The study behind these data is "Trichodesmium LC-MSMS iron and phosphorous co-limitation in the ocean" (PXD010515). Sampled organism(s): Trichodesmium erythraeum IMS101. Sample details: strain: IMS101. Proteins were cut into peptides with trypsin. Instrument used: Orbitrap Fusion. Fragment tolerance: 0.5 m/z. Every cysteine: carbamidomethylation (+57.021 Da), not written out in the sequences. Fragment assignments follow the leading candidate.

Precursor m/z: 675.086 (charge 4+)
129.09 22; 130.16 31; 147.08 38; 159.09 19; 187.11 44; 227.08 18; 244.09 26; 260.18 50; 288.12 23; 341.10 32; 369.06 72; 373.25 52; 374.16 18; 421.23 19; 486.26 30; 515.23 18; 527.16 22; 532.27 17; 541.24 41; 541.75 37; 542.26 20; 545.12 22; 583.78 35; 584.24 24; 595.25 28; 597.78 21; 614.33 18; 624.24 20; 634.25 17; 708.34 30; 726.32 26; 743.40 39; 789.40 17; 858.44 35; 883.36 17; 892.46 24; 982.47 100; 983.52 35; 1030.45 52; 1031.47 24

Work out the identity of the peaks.
129.09 -> y1-H2O, 147.08 -> y1, 187.11 -> y3++, 227.08 -> b2-NH3, 244.09 -> b2, 260.18 -> y2, 373.25 -> y3, 374.16 -> y3 iso1, 486.26 -> y4, 541.24 -> b10++, 597.78 -> b11++, 614.33 -> y5, 708.34 -> b6, 726.32 -> y6-NH3, 743.40 -> y6, 858.44 -> y7, 1030.45 -> y9, 1031.47 -> y9 iso1

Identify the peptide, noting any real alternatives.
DKTIIHSGDNLTGEGEGDDEQIILK, very high

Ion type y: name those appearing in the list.
y1, y2, y3, y4, y5, y6, y7 and y9.

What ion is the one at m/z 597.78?
Identity of m/z 597.78: b11++ - the first 11 residues (DKTIIHSGDNL), charge 2+.